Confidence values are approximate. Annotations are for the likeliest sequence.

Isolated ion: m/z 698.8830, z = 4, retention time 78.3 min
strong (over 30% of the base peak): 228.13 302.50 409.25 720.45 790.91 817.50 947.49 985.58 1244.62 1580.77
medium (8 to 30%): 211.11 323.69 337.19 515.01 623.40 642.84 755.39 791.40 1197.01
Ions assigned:
  623.40 y6
  720.45 y7 +P
  817.50 y8 +P
  409.25 y8²⁺
  985.58 y10 +PA
  228.13 b2 +VQ
  211.11 b2-NH3
  337.19 internal APPA
Sequence: VQPGENSVLHLPEAPPAAPAPPPPKPGK
How sure: possible

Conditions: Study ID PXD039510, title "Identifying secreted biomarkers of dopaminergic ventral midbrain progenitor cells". Taxonomy: Homo sapiens. Sample details: method: label-free LC-MS/MS, Q Exactive HF-X. The protease used was trypsin. Fragmentation: HCD.